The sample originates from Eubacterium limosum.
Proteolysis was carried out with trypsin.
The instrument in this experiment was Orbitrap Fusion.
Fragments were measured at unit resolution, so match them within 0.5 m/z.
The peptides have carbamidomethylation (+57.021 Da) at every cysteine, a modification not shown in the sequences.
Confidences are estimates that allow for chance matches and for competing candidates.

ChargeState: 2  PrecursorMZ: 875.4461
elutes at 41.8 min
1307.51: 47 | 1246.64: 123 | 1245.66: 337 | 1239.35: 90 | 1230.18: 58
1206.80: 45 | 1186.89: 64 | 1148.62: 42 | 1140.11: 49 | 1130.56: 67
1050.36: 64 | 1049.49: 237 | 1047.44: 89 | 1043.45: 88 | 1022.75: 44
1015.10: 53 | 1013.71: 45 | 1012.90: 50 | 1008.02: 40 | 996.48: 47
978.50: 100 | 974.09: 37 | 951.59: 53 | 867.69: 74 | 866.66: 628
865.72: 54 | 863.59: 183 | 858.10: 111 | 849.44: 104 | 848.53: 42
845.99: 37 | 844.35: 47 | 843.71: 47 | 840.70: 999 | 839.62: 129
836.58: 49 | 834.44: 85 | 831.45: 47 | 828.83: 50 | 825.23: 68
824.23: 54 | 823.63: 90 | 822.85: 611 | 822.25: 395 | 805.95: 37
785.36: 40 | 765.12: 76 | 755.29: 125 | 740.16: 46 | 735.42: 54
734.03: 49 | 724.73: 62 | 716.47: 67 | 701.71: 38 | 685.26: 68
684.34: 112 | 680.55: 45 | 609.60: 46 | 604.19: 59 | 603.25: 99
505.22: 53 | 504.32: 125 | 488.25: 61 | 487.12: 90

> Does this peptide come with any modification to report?
No, there is none to report.

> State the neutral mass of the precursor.
The neutral mass is 1748.878 Da, from (m/z − 1.00728) × 2.

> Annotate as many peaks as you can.
504.32 = y4; 603.25 = y5; 716.47 = y6; 863.59 = y7; 978.50 = y8; 1049.49 = y9; 1148.62 = y10; 1245.66 = y11; 487.12 = b4-H2O; 684.34 = b6-NH3; 755.29 = b7-NH3; 866.66 = precursor-H2O++; 1050.36 = y9 isotope

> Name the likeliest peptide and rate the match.
QFNDPVADFIVDITR [0.99]

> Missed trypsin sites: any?
Zero missed sites.

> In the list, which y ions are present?
y4, y5, y6, y7, y8, y9, y10 and y11.